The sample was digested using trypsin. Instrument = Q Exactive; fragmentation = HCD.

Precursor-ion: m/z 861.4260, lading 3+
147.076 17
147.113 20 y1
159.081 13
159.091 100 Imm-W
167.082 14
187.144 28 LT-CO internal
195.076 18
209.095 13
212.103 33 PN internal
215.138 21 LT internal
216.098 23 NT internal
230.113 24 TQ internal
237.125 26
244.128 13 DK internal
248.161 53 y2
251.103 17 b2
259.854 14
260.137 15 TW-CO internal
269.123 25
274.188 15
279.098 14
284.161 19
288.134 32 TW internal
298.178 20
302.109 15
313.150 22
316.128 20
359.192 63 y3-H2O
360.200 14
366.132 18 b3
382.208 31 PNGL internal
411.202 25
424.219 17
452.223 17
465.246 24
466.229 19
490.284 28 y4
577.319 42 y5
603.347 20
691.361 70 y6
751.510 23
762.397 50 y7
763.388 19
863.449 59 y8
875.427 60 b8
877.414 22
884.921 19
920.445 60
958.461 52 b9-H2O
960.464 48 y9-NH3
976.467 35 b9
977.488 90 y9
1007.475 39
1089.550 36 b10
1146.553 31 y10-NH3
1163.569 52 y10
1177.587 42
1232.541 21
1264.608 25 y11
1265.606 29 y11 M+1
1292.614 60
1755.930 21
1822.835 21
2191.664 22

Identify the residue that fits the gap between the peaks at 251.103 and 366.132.
The spacing of 115.029 matches aspartate (D), whose residue mass is 115.027.

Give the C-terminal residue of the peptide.
Residue: lysine (K).

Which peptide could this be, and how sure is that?
YSDKPNGLTLTQTWNTANSLETK [99%]
Another precursor seems to contribute: GPNYDGLSPEELYNR (2+), giving 269.123 b3 | 452.223 y3 | 920.445 y7 | 1007.475 y8 | 1177.587 y10 | 1292.614 y11